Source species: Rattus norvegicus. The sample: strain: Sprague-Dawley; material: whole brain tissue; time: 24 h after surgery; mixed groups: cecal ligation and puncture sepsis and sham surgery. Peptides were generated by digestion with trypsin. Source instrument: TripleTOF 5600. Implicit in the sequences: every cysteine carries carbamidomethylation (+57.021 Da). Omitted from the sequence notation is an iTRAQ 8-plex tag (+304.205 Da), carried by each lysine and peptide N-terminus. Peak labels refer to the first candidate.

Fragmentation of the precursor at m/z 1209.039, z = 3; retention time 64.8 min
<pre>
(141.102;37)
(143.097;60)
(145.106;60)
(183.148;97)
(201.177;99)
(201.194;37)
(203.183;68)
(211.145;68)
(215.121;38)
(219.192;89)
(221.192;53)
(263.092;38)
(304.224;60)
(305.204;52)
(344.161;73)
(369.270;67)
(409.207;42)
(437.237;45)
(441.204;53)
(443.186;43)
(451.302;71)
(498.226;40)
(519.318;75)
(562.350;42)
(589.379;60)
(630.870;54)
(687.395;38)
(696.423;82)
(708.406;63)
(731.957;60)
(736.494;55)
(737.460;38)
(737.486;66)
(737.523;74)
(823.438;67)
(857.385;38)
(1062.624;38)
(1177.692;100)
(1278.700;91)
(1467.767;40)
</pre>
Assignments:
y3 +EQK 708.406
y4 +D 823.438
y10 1467.767
b1 +K 737.523
b5 1177.692
b7 2+ +TL 696.423
y2-NH3 562.350
b6-H2O 2+ 630.870
int PPLE 437.237
Candidate: KPLDDTLALAPLFGPPLESAFDEQK, probability 0.90
Intensity explained: 24%; Measured neutral mass: 3624.095 Da; Residues the ladder does not order: P2-D5, T6-L7, A8-P15, P16-F21, E23-K25